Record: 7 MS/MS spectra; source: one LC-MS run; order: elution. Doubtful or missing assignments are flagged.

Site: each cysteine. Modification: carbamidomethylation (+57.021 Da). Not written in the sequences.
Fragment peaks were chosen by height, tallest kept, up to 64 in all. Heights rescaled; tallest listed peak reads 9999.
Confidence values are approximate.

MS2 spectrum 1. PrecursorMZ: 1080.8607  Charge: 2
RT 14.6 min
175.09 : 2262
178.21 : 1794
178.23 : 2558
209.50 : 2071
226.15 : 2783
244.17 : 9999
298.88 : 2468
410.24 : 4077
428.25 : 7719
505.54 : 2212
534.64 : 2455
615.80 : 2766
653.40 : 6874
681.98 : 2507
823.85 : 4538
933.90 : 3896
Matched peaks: [(244.17, "y2"), (428.25, "y4"), (653.40, "y6"), (226.15, "y2-H2O"), (410.24, "y4-H2O"), (175.09, "a2")]
Top candidate: AMGDEDS[Phospho]GDS[Phospho]DTS[Phospho]PKPSPK
Certainty: 25%
Runners-up: AMGDEDSGDS[Phospho]DT[Phospho]S[Phospho]PKPSPK (10%); AMGDEDS[Phospho]GDSDT[Phospho]S[Phospho]PKPSPK (5%)

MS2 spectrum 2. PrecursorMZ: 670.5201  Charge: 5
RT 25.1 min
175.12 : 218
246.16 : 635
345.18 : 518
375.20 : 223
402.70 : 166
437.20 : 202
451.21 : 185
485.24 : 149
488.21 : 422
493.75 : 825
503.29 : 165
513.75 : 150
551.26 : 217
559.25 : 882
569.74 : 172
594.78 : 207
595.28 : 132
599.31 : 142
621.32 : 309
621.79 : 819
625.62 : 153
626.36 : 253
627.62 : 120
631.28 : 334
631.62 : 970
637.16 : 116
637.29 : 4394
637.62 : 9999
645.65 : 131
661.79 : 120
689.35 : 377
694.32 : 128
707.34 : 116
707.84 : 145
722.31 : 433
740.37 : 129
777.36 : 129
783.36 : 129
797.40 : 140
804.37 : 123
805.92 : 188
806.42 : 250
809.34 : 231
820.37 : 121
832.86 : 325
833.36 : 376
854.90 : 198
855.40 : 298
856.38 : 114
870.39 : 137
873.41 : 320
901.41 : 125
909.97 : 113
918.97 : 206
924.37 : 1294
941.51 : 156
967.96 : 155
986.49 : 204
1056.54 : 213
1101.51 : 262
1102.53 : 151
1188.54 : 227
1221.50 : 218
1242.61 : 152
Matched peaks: [(854.90, "y15^2"), (967.96, "y17^2"), (645.65, "y17^3"), (740.37, "b8"), (485.24, "b10^2"), (513.75, "b11^2"), (707.34, "b15^2"), (820.37, "b17^2"), (805.92, "y15-H3PO4^2"), (918.97, "y17-H3PO4^2"), (707.84, "b15^2 iso1"), (806.42, "y15-H3PO4^2 iso1"), (855.40, "y15^2 iso1")]
Top candidate: KTHSAASGTQGSSVNPEPLHSSLDKHGPDT[Phospho]PK selected as M+1
Certainty: 40%
Runners-up: KTHSAASGTQGSSVNPEPLHS[Phospho]SLDKHGPDTPK selected as M+1 (10%); KTHSAASGTQGSSVNPEPLHSS[Phospho]LDKHGPDTPK selected as M+1 (5%)

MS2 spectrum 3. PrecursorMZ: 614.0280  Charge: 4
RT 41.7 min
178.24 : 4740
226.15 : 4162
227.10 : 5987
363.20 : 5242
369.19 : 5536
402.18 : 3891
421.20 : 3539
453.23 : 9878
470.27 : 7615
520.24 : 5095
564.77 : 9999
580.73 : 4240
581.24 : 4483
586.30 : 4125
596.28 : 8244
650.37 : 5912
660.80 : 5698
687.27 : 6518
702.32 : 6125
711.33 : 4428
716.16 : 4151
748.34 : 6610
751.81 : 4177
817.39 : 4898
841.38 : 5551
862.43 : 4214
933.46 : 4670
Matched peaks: [(520.24, "y4"), (841.38, "y7"), (421.20, "y7^2"), (596.28, "y11^2"), (660.80, "y12^2"), (711.33, "y13^2"), (702.32, "y13-H2O^2"), (933.46, "b9-H3PO4")]
Top candidate: APHWTS[Phospho]ASLTEAAAHPHSPEM[Oxidation]K selected as M+1
Certainty: 25%
Runners-up: APHWT[Phospho]SASLTEAAAHPHSPEM[Oxidation]K selected as M+1 (25%); APHWTSAS[Phospho]LTEAAAHPHSPEM[Oxidation]K selected as M+1 (10%)

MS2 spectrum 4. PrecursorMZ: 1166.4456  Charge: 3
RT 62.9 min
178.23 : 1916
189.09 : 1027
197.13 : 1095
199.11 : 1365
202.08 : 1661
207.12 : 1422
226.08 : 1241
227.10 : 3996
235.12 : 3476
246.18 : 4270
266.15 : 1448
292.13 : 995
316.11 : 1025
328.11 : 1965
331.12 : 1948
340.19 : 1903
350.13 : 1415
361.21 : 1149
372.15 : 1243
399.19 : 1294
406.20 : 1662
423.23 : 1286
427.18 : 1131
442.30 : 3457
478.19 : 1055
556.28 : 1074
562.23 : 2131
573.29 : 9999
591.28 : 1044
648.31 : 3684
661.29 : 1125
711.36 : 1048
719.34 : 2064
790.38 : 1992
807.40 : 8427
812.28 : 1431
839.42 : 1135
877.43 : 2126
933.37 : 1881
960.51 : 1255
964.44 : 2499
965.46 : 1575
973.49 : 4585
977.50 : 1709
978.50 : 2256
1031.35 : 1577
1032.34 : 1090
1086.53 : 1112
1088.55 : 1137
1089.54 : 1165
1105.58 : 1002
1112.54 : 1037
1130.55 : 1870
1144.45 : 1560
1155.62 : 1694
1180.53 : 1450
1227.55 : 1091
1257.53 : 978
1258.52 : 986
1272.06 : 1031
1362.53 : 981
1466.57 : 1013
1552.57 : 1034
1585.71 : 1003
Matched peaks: [(406.20, "y4"), (591.28, "y6"), (648.31, "y7"), (719.34, "y8"), (790.38, "y9"), (877.43, "y10"), (964.44, "y11"), (1180.53, "y13"), (1031.35, "b9"), (1144.45, "b10"), (1257.53, "b11"), (933.37, "b9-H3PO4"), (1258.52, "b11 iso1")]
Top candidate: RGSDAS[Phospho]DFDLLETQSACS[Phospho]DTSESSAAGGQGSSR selected as M+1
Certainty: 15%
Runners-up: RGSDAS[Phospho]DFDLLETQS[Phospho]ACSDTSESSAAGGQGSSR selected as M+1 (10%); RGS[Phospho]DASDFDLLETQSACS[Phospho]DTSESSAAGGQGSSR selected as M+1 (10%); RGSDAS[Phospho]DFDLLET[Phospho]QSACSDTSESSAAGGQGSSR selected as M+1 (10%)

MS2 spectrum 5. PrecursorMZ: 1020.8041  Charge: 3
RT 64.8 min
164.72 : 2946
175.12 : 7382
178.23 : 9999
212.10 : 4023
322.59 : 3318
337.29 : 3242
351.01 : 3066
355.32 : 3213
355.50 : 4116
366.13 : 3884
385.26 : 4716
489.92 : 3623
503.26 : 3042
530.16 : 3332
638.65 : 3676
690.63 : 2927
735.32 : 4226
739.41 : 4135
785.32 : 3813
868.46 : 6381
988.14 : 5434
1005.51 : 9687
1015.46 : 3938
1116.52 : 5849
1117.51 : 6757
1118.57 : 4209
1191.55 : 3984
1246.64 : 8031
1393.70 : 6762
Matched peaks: [(175.12, "y1"), (385.26, "y3"), (739.41, "y6"), (868.46, "y7"), (1005.51, "y8"), (503.26, "y8^2"), (1246.64, "y11"), (1393.70, "y12"), (735.32, "b13-H3PO4^2"), (530.16, "int FS[Phospho]QS")]
Top candidate: VRHFS[Phospho]QSEDTGNEVFGALHEEQPLPR selected as M+1
Certainty: 40%
Runners-up: VRHFSQS[Phospho]EDTGNEVFGALHEEQPLPR selected as M+1 (35%); VRHFSQSEDT[Phospho]GNEVFGALHEEQPLPR selected as M+1 (15%)
Protein match: Ral GTPase-activating protein subunit alpha-1 (Ralgapa1, Q6GYP7); Residues: 768-793

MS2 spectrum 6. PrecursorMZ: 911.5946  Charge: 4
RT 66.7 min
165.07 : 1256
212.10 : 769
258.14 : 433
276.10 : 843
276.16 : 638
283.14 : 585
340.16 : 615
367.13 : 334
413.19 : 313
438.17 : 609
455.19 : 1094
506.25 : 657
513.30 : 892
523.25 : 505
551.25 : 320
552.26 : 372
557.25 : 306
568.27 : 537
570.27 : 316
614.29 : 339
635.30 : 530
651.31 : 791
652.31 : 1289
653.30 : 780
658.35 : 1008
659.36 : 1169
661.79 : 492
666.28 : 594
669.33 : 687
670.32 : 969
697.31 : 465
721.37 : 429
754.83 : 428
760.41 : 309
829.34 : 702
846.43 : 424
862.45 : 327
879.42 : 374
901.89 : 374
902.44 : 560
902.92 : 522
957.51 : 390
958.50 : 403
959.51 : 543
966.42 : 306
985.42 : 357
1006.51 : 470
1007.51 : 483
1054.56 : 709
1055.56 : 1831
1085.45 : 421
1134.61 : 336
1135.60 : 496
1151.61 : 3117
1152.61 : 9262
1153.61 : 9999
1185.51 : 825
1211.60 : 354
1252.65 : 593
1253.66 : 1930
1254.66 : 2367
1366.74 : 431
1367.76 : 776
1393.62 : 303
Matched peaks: [(276.16, "y2"), (506.25, "y4"), (666.28, "y5"), (829.34, "y6"), (1185.51, "y9"), (661.79, "y10^2"), (1393.62, "y11"), (697.31, "y11^2"), (754.83, "y12^2"), (901.89, "y14^2"), (966.42, "y15^2"), (276.10, "b2"), (258.14, "y2-H2O"), (212.10, "b2-CH4SO")]
Top candidate: M[Oxidation]QS[Phospho]IARDS[Phospho]DEGSEEEFFDAHENLYCTEEK selected as M+1
Certainty: 35%
Runners-up: M[Oxidation]QS[Phospho]IARDSDEGS[Phospho]EEEFFDAHENLYCTEEK selected as M+1 (30%); M[Oxidation]QSIARDS[Phospho]DEGS[Phospho]EEEFFDAHENLYCTEEK selected as M+1 (25%)
Protein match: Membrane-associated phosphatidylinositol transfer protein 2 (Pitpnm2, Q6ZPQ6); Residues: 327-355

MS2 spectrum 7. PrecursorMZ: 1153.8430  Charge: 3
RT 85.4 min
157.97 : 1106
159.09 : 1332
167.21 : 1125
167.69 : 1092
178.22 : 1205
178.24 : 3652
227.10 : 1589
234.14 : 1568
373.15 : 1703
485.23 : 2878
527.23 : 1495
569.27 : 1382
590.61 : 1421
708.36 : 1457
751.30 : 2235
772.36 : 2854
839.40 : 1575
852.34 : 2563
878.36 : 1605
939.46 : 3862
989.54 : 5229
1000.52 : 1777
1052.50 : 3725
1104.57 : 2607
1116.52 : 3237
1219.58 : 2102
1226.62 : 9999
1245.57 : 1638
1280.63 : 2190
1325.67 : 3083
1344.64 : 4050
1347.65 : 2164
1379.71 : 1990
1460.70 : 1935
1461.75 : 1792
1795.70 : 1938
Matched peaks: none made
Top candidate: no peptide assigned

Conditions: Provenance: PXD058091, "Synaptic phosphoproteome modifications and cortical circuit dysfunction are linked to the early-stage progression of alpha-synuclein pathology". The material is from Mus musculus. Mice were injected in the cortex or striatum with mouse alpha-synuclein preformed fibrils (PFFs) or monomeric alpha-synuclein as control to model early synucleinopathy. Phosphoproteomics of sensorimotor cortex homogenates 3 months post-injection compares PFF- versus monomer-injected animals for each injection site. Sample details: strain: C57; material: sensorimotor cortex homogenate; treatment: alpha-synuclein preformed fibrils; time: 3 months post-injection; extract: phosphopeptide enrichment (PolyMAC). Protease for the digest: trypsin. Note that the data were acquired on Orbitrap Fusion Lumos with HCD fragmentation.